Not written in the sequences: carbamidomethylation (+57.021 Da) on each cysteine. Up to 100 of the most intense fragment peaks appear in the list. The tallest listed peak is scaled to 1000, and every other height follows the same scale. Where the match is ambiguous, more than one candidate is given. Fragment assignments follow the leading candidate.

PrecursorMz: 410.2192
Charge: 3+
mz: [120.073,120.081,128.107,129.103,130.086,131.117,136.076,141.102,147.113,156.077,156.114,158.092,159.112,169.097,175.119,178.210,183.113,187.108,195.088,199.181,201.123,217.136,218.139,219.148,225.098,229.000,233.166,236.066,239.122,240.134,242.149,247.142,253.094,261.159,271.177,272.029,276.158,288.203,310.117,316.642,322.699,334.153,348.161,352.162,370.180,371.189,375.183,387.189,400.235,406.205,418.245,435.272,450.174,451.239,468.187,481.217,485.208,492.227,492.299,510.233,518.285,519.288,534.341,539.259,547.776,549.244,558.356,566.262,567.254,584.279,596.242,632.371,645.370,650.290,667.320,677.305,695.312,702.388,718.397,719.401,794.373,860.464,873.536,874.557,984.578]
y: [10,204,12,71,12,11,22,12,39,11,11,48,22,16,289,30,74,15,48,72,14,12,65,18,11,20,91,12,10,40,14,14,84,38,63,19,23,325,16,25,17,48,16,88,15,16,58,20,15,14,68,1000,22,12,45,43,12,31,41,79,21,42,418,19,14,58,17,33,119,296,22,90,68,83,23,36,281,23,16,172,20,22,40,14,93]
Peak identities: imm F at 120.08; y1-NH3 at 158.09; y1 at 175.12; a2 at 187.11; int HG at 195.09; y3++ at 218.14; int VF-CO at 219.15; int DH-CO at 225.10; int FL-CO at 233.17; int VF at 247.14; int DH at 253.09; int FL at 261.16; y2-NH3 at 271.18; y2 at 288.20; int DHG at 310.12; b3-H2O at 334.15; b7++ at 348.16; b3 at 352.16; y3-NH3 at 418.25; y3 at 435.27; b5-H2O at 492.23; b5 at 510.23; y4 at 534.34; a6 at 539.26; b6-H2O at 549.24; b6 at 567.25; y5-NH3 at 645.37; a7 at 667.32; b7-H2O at 677.31; b7 at 695.31; y6-NH3 at 702.39; b8 at 794.37; y8-NH3 at 860.46
Putative peptide: VDHGTGQVFLR
P(correct): 0.99
Other contenders: n/a
Modifications: none; Elemental formula: C54H85N17O16; Calculated monoisotopic mass: 1227.6360 Da; Mass error: -0.2 ppm; Bonds covered: 7 of 10; Protein: Nuclear export mediator factor NEMF (LOC113504953, A0A7E5WRL0); Taxon: Trichoplusia ni; Neutral mass: 1227.636 Da

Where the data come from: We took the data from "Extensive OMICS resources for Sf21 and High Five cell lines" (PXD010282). Organisms in this study: Spodoptera frugiperda and Trichoplusia ni. Recorded for this sample: strain: High Five; material: cells; extract: tryptic peptides, high pH reversed-phase prefractionated; method: MaxQuant Andromeda peak list, HCD FTMS. The enzyme used for digestion was trypsin. Charge deconvolution was applied to those fragments whose charge was readable.